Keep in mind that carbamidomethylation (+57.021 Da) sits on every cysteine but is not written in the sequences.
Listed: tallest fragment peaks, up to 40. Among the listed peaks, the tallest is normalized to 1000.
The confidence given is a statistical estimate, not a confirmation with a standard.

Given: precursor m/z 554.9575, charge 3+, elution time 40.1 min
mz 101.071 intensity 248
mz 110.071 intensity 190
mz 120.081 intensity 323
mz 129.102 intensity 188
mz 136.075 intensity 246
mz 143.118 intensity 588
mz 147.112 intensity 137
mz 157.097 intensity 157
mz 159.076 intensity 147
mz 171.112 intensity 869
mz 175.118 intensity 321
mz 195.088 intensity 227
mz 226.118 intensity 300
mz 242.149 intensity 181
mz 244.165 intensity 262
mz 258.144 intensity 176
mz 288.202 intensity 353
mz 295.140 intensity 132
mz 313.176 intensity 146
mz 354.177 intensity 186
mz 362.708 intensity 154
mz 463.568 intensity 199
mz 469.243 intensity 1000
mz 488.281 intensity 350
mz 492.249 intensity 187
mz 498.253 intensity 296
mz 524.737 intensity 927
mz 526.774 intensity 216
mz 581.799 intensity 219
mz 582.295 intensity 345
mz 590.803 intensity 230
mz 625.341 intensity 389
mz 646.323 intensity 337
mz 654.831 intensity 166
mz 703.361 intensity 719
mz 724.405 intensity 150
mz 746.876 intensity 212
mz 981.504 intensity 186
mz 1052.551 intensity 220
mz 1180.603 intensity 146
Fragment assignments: 175.118 = y1 +R | 288.202 = y2 +I | 488.281 = y4 +AE | 625.341 = y5 +H | 313.176 = y5 2+ | 724.405 = y6 +V | 362.708 = y6 2+ | 981.504 = y8 +QE | 1052.551 = y9 +A | 526.774 = y9 2+ | 1180.603 = y10 +Q | 590.803 = y10 2+ | 654.831 = y11 2+ +Q | 703.361 = y12 2+ +P | 469.243 = y12 3+ | 746.876 = y13 2+ +S | 498.253 = y13 3+ | 171.112 = b2 +VA | 258.144 = b3 +S | 581.799 = y10-H2O 2+ | 582.295 = y10-NH3 2+ | 646.323 = y11-NH3 2+ | 143.118 = a2 | 159.076 = int. AS | 226.118 = int. PQ | 354.177 = int. PQQ | 101.071 = Imm-Q | 110.071 = Imm-H
Peptide: VASPQQAQEVHAEIR, firm
PTMs: none; Error: +1.3 ppm; Bond coverage: 11 of 14; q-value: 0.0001; Measured neutral mass: 1661.851 Da; Order not shown by the fragments: V1-A2, Q8-E9, A12-E13

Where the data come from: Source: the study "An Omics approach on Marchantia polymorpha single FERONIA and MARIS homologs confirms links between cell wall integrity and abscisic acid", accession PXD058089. Sample organism: Marchantia polymorpha. Recorded for this sample: run type: fraction series; material: thallus with rhizoids; pooled conditions: Tak-1, Tak-2, Mpfer-1, Mpmri-1; extract: strong cation exchange fractionation; fraction: SCX fraction 7. Protease for the digest: trypsin. Data were collected with HCD fragmentation on Q Exactive Plus.